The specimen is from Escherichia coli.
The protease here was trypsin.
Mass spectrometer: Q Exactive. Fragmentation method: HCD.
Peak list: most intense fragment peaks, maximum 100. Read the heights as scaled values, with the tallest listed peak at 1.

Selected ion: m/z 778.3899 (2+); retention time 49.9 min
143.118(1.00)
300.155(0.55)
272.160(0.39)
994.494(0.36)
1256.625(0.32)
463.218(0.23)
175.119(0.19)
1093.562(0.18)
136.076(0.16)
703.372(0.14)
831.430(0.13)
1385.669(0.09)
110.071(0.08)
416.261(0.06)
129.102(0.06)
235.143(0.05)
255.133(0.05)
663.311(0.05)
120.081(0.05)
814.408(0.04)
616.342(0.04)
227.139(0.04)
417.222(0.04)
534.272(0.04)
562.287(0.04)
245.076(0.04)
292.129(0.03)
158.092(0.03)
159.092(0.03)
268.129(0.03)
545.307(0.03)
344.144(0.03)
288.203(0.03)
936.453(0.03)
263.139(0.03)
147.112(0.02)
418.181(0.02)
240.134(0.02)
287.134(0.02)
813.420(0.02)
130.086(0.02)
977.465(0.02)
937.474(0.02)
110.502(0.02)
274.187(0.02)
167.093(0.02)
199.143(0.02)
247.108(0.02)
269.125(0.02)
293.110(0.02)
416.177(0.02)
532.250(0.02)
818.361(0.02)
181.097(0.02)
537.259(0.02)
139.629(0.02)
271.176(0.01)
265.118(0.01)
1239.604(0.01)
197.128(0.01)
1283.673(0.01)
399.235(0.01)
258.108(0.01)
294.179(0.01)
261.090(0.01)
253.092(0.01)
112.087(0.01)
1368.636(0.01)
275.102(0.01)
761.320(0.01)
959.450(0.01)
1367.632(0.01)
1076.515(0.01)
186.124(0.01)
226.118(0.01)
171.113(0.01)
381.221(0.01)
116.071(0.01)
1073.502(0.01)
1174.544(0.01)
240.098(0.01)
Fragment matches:
a1: 143.118
b2: 300.155
a2: 272.160
y8: 994.494
y10: 1256.625
b3: 463.218
y1: 175.119
y9: 1093.562
imm(Y): 136.076
y6: 703.372
y7: 831.430
y11: 1385.669
y3: 416.261
int. YV-CO: 235.143
y7-NH3: 814.408
y5: 616.342
b4: 562.287
int. YQ: 292.129
y1-NH3: 158.092
y4: 545.307
y2: 288.203
int. YV: 263.139
int. QSA: 287.134
y7-H2O: 813.420
y8-NH3: 977.465
int. QSA-H2O: 269.125
int. EY: 293.110
int. QSAE: 416.177
y2-NH3: 271.176
int. EY-CO: 265.118
y10-NH3: 1239.604
y3-NH3: 399.235
int. EQ: 258.108
imm(R-NH3): 112.087
y11-NH3: 1368.636
int. EY-H2O: 275.102
b1: 171.113
int. EQ-H2O: 240.098
Ranked matches:
  [Carbamidomethyl]-IEYVYQSAEQLR (prob. 0.85)
Calculated mass: 1554.7678 Da; Precursor error: -1.7 ppm; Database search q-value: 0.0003; Protein match: Glucose-1-phosphatase (agp, P19926); Position in protein: 359-370; Observed mass: 1554.765 Da; Order not shown by the fragments: none